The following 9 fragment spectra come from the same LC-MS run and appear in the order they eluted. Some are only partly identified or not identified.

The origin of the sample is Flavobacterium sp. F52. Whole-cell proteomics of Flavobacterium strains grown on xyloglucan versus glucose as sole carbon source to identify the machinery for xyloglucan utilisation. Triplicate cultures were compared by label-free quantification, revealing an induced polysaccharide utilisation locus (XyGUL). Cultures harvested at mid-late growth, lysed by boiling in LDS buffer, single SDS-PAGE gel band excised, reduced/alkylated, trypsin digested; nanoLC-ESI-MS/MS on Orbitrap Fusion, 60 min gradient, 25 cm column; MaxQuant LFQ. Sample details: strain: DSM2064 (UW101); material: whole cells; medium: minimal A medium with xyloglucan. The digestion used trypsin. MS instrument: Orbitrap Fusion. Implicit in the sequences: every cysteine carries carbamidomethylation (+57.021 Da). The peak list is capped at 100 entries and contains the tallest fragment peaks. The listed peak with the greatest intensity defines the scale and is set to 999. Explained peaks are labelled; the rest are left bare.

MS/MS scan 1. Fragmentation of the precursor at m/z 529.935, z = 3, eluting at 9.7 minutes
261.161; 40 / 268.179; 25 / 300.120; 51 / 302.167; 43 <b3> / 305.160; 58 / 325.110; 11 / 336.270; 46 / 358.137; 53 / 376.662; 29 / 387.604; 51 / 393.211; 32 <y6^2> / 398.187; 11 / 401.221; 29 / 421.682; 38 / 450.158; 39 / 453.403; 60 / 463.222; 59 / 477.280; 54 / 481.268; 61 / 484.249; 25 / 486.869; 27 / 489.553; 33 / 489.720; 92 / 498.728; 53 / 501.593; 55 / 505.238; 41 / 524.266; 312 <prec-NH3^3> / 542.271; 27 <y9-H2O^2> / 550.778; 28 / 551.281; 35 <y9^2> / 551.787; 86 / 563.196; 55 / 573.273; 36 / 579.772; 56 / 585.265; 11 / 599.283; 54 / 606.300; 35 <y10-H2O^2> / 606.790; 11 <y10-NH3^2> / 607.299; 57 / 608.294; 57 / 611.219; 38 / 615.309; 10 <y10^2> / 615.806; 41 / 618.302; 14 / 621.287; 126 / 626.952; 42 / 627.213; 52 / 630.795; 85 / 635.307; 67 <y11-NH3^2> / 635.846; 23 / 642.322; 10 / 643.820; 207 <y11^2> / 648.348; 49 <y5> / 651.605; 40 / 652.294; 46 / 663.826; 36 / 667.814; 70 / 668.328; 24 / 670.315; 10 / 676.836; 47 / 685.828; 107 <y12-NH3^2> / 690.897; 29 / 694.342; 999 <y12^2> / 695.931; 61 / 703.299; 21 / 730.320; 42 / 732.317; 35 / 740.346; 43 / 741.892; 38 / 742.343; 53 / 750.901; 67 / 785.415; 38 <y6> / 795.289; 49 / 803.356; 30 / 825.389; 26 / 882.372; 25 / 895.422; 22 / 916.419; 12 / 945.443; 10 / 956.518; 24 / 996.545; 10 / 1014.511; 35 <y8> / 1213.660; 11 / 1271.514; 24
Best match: SLTGQSTQHHIHNK
ID confidence: 99%
Chemical formula: C66H106N24O22
Calculated monoisotopic mass: 1586.7914 Da
Stretches of unproven order: S1-L2, T7-Q8, H10-K14

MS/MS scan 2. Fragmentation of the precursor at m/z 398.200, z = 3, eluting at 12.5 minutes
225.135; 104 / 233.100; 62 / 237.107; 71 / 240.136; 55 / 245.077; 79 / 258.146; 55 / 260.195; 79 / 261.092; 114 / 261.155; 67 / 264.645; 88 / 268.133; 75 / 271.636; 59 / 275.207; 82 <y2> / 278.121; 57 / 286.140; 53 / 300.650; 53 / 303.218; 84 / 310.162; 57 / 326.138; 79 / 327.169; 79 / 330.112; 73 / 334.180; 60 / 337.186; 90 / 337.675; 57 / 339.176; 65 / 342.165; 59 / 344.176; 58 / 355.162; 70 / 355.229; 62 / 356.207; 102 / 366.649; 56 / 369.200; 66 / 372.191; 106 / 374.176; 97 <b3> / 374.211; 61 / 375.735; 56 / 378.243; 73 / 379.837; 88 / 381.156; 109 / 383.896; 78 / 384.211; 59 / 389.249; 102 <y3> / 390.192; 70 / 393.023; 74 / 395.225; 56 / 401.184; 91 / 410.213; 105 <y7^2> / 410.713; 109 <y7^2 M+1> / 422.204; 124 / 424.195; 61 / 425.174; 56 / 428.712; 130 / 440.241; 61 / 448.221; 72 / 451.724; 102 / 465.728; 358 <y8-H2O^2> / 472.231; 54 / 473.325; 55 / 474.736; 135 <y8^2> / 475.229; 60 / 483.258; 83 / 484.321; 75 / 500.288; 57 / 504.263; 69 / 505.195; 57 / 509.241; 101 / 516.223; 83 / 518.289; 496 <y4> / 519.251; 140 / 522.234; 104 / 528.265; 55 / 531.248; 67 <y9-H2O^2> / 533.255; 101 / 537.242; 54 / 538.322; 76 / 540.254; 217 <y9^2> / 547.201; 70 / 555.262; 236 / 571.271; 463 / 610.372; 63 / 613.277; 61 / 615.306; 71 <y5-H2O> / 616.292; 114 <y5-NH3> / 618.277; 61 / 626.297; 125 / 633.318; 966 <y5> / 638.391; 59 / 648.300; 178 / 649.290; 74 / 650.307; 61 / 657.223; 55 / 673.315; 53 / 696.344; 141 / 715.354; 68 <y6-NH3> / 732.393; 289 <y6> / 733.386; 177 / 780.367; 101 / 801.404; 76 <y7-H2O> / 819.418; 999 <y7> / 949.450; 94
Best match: LMESVDENKK
ID confidence: 99%
Chemical formula: C49H85N13O19S
Calculated monoisotopic mass: 1191.5805 Da
Stretches of unproven order: none

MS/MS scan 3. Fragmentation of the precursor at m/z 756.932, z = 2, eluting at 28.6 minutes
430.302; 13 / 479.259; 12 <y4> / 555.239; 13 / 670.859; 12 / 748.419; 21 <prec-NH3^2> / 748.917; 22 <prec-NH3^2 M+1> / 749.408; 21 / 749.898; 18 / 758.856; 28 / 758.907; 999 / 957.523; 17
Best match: RVPGVGQVQIFGQK
ID confidence: 60%

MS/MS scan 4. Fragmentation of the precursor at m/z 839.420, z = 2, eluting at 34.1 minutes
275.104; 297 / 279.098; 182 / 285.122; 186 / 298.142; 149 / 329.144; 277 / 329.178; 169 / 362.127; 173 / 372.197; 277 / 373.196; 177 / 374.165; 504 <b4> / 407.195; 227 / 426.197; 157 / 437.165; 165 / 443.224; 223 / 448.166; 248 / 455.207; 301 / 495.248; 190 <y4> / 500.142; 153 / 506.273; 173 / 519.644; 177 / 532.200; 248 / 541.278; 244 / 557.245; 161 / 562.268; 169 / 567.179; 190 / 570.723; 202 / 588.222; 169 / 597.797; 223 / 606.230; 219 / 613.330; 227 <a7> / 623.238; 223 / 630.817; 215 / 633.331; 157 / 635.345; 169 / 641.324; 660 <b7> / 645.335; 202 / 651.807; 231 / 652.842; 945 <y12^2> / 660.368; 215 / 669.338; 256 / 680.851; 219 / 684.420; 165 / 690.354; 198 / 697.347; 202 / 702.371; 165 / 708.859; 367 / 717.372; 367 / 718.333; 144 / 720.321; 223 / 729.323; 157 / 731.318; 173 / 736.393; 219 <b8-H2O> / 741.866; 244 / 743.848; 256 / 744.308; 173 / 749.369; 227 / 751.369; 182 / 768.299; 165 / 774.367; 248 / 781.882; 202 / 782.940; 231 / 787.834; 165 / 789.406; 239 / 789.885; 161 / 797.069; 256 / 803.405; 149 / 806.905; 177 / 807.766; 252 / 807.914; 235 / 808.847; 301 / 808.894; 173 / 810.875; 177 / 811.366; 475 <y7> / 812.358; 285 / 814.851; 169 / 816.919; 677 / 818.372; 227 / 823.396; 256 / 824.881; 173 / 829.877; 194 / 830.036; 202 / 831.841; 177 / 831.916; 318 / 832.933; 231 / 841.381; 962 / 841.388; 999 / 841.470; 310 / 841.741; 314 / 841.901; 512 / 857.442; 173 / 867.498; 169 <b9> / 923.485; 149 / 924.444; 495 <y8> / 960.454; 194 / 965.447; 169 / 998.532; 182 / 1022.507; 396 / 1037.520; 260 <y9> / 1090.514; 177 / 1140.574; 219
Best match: TSANPAVLLDNSSFNK
ID confidence: 90%
Chemical formula: C72H116N20O26
Calculated monoisotopic mass: 1676.8370 Da
Stretches of unproven order: T1-N4, P5-V7, D10-S12, S13-K16

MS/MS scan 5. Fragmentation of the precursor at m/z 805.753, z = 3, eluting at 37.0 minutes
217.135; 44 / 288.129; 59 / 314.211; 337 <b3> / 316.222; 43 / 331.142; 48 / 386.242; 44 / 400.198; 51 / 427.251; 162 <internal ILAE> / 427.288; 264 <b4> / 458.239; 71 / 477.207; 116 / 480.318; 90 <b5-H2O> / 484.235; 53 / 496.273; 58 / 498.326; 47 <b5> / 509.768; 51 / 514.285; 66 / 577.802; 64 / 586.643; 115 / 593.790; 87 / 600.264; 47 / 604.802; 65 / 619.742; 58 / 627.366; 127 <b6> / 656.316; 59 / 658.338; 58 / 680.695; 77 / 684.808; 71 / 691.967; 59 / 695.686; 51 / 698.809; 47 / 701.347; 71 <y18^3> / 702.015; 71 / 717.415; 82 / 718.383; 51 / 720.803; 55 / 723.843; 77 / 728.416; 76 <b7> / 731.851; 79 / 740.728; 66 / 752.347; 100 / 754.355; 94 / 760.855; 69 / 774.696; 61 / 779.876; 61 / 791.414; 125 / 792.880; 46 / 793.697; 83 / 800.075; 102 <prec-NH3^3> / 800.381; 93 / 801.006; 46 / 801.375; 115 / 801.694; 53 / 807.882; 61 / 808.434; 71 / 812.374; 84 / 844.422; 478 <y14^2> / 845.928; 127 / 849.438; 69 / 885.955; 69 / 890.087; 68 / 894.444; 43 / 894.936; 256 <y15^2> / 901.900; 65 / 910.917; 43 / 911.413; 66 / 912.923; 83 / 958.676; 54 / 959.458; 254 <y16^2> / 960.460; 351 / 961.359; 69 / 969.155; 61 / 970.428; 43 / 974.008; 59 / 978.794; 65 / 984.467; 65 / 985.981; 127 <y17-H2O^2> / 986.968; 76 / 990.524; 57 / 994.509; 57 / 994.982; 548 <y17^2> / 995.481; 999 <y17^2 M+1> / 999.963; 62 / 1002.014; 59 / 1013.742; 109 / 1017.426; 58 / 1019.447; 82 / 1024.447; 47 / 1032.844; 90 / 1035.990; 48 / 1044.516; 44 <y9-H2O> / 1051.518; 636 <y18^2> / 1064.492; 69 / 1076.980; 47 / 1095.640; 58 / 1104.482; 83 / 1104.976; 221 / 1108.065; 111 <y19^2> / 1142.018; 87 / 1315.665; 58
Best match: SLILAETPWLNDAQSEDEKKK
ID confidence: 90%
Chemical formula: C106H171N27O37
Calculated monoisotopic mass: 2414.2329 Da
Stretches of unproven order: S1-L2, P8-K21

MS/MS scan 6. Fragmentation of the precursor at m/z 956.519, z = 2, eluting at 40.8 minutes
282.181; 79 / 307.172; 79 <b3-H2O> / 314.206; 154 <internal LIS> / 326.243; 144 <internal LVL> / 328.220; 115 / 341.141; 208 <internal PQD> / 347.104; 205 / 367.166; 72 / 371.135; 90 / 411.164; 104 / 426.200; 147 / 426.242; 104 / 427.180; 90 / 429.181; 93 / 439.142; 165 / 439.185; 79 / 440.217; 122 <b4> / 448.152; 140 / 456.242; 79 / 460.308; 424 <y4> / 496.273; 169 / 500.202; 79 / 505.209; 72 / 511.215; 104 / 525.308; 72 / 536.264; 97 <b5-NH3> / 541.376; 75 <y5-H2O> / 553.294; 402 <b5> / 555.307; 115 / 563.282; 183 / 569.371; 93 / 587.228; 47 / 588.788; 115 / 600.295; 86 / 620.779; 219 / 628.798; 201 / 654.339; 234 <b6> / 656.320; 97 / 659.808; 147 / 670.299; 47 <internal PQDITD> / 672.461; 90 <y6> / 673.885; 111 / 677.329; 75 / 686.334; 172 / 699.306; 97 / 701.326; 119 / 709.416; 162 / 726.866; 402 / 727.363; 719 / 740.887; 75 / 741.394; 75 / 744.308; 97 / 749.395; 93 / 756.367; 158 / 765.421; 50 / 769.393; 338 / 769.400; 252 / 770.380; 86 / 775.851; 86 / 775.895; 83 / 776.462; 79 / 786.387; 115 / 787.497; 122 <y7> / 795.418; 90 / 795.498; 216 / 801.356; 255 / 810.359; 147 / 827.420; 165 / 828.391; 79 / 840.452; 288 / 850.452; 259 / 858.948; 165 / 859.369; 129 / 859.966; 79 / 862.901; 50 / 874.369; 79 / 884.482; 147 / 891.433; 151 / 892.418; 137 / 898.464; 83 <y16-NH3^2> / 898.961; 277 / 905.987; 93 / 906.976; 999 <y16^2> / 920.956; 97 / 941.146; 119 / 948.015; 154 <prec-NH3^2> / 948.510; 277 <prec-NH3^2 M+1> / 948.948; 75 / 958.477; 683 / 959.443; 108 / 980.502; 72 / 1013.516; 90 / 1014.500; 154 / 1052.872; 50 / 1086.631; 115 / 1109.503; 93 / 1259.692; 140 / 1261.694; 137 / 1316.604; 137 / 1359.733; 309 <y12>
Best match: VPQDITDQEVDLVLISK
ID confidence: 90%
Chemical formula: C84H142N20O30
Calculated monoisotopic mass: 1911.0201 Da
Stretches of unproven order: P2-D4, D7-V10, L12-V13, L14-K17

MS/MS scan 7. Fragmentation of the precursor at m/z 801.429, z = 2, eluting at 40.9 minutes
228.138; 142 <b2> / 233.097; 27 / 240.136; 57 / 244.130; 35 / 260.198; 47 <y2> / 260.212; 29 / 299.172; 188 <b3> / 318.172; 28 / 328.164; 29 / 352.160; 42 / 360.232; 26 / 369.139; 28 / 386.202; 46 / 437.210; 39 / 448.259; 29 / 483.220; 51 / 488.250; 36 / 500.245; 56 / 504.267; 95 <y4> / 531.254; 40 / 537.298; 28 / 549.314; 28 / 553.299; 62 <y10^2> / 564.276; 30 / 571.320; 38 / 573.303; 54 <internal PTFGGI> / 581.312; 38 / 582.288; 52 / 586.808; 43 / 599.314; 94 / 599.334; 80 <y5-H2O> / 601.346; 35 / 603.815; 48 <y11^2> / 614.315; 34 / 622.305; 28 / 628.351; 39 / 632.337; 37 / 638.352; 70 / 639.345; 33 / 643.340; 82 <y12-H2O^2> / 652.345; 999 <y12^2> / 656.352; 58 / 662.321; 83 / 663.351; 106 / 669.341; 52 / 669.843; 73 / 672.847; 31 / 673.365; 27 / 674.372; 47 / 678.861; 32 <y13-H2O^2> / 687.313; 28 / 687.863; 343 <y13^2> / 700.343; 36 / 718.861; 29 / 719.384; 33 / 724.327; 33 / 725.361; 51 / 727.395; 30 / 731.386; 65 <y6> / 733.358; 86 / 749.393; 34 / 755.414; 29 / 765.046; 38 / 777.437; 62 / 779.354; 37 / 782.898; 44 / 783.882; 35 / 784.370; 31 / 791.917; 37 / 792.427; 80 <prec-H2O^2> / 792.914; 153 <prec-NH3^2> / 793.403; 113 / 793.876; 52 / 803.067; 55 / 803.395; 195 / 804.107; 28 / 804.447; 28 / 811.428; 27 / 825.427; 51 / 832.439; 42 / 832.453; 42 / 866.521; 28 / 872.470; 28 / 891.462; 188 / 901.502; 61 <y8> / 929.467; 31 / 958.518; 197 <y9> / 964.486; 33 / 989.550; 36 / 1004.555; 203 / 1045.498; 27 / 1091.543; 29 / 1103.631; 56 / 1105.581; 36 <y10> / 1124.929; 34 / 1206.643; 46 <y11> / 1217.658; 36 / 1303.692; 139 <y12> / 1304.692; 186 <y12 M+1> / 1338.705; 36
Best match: NIAPTFGGINLEDIK
ID confidence: 99%
Chemical formula: C72H116N18O23
Calculated monoisotopic mass: 1600.8461 Da
Stretches of unproven order: N1-I2, G8-I9, N10-L11, E12-D13, I14-K15
Likely co-fragmented peptide: GTVQNVLDLNQFVR (2+, m/z 801.93): 386.202 is b4; 500.245 is b5; 549.314 is y4; 599.314 is b6; 1004.555 is y8; 1217.658 is y10

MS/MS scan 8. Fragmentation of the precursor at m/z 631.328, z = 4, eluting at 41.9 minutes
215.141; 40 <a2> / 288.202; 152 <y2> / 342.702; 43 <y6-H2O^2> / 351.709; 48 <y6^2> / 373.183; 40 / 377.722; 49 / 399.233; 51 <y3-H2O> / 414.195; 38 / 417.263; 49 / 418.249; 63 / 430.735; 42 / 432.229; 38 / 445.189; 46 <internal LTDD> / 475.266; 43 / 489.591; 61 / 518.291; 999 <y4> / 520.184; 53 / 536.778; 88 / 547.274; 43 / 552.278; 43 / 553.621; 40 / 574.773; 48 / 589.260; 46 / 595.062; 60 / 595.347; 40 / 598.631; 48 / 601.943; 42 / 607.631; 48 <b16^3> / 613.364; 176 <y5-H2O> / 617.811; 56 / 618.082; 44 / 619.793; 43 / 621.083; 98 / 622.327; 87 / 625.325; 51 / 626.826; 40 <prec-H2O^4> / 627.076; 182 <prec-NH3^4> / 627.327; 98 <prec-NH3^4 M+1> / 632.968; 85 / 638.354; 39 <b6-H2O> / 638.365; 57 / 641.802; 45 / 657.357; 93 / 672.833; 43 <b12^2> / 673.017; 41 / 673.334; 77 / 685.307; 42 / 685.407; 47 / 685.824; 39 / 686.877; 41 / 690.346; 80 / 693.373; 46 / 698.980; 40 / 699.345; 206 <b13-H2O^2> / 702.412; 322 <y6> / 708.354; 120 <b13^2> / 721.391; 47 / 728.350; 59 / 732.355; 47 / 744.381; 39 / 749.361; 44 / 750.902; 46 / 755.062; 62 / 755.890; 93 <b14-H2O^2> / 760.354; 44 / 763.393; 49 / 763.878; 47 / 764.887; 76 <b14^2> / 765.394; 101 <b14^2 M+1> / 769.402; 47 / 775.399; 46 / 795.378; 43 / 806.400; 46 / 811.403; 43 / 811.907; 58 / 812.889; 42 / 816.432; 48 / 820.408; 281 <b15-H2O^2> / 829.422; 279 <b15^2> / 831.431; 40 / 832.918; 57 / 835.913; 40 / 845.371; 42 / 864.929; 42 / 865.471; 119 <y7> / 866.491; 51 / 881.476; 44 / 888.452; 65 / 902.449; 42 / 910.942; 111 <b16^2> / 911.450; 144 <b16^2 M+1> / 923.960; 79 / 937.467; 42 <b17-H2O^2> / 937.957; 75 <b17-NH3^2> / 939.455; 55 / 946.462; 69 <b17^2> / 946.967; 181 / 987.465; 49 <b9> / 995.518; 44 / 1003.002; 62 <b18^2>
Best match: ELGDKLTDDQKTAIEYALTELR
ID confidence: 90%
Chemical formula: C109H180N28O40
Calculated monoisotopic mass: 2521.2912 Da
Protein: Chaperone protein DnaK (dnaK, A0AAC9CWC2)
Residues: 546-567
Stretches of unproven order: E1-D9, Q10-T12, T19-E20, L21-R22

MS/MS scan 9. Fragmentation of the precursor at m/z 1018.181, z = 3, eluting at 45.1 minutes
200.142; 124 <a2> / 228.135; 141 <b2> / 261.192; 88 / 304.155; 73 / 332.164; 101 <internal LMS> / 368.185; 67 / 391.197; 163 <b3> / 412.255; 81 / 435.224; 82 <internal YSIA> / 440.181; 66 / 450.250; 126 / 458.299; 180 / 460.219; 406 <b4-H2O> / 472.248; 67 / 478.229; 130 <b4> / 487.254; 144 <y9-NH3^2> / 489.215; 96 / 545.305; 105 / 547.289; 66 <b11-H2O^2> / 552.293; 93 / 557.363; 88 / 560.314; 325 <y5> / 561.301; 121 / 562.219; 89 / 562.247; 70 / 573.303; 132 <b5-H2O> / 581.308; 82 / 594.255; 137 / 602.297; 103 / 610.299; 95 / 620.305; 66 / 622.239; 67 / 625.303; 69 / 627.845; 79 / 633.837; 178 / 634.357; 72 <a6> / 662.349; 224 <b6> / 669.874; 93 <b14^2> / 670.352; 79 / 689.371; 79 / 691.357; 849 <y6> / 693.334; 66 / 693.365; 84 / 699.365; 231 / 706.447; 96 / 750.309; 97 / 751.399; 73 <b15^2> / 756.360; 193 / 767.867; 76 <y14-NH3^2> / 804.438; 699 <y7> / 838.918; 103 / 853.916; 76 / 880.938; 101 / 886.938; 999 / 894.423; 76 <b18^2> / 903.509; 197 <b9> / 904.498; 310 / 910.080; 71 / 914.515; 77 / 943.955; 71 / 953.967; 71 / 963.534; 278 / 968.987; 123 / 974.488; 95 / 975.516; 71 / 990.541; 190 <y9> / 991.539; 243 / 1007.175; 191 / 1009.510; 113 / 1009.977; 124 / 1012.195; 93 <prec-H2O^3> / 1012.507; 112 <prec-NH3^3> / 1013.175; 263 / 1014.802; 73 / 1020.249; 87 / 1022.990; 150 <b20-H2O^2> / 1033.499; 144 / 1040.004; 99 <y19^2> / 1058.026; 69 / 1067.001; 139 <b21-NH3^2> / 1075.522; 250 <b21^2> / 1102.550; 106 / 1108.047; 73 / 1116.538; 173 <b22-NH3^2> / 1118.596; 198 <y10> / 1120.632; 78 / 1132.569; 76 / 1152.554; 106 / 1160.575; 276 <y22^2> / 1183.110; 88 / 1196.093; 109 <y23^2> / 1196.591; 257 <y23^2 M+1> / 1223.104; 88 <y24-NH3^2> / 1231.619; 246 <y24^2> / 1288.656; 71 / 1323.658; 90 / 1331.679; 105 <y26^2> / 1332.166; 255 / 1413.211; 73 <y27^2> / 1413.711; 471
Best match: NIYSIAAGIAHGLGYGDNFQSVLMSNAIR
ID confidence: 99%
Chemical formula: C135H210N38O41S
Calculated monoisotopic mass: 3051.5236 Da
Protein: Glycerol-3-phosphate dehydrogenase (gpsA, A0A1G5CGL1)
Residues: 195-223
Stretches of unproven order: N1-I2, G8-I9, H11-G14, G16-N18, S25-R29